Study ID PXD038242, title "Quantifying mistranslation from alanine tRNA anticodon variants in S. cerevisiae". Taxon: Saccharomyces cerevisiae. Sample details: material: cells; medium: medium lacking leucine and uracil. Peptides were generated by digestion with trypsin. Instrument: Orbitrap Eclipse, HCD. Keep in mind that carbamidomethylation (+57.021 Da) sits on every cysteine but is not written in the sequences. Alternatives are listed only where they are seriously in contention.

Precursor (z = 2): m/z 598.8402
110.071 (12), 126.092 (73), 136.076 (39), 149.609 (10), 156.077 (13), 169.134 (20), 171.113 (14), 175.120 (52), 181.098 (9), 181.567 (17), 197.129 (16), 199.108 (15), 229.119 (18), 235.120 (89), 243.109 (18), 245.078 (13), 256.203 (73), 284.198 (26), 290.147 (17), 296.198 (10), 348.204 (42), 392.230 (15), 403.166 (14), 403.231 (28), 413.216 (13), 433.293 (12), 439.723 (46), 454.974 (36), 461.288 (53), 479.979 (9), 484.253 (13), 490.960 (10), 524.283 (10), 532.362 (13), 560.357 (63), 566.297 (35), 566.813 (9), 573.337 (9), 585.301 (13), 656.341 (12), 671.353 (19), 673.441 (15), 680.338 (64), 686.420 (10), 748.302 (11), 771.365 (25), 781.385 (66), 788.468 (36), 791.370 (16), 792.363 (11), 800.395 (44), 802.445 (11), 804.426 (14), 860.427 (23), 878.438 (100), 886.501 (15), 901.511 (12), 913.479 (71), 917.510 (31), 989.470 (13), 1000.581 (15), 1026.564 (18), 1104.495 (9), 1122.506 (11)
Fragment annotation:
  256.203 a2+
  126.092 K(ac)-NH3 immonium
  913.479 y7+
  175.120 y1+
  800.395 y6+
  136.076 Y immonium
  917.510 b7-H2O+
  284.198 b2+
  671.353 y5+
  1026.564 y8+
  524.283 y4+
Match: K[Acetyl]LIEFVYSR, firm, 99%
Chemical formula: C57H89N13O15
Mass error: +4.8 ppm
Share of listed intensity explained: 27%